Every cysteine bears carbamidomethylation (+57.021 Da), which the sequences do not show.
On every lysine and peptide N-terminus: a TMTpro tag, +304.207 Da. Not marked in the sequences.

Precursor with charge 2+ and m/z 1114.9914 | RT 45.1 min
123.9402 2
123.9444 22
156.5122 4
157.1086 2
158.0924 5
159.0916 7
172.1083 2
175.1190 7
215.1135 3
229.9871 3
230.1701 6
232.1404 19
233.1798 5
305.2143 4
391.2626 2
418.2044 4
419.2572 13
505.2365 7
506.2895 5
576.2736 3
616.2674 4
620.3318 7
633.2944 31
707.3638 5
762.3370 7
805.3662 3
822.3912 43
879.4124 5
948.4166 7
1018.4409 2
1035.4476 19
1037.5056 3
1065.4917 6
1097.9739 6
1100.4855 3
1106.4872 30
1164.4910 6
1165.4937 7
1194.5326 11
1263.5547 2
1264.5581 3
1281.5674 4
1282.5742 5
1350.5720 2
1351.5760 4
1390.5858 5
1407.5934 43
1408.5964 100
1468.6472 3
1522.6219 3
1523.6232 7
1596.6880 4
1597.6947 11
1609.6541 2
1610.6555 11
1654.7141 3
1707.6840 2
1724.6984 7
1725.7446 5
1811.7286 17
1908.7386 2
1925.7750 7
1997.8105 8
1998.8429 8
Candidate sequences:
* NSNSDGWESWEGASGEGR - near certain
Elemental formula: C86[13C]7H134N26[15N]2O36
Calculated monoisotopic mass: 2227.9691 Da
Error: -0.4 ppm
Backbone bonds with an ion: 16 of 17
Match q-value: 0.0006
Source protein: ADP-ribosylation factor GTPase-activating protein 1 (Arfgap1, Q9EPJ9)
Organism: Mus musculus
Measured neutral mass: 2227.968 Da
Residues the ladder does not order: G15-E16
Fragment matches:
157.1086 y1-H2O
158.0924 y1-NH3
159.0916 W immonium
175.1190 y1
215.1135 y2-NH3
232.1404 y2
305.2143 tag ion
391.2626 a1
418.2044 y4
419.2572 b1
505.2365 y5
506.2895 b2
576.2736 y6
616.2674 y7-NH3
620.3318 b3
633.2944 y7
707.3638 b4
762.3370 y8
805.3662 b5-NH3
822.3912 b5
879.4124 b6
948.4166 y9
1035.4476 y10
1065.4917 b7
1106.4872 prec-NH3++
1164.4910 y11
1165.4937 y11 13C
1194.5326 b8
1263.5547 b9-H2O
1264.5581 b9-H2O 13C
1281.5674 b9
1282.5742 b9 13C
1350.5720 y12
1407.5934 y13
1522.6219 y14
1596.6880 b11
1609.6541 y15

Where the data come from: This one is from Mus musculus. The digestion used trypsin. The data were collected using HCD fragmentation.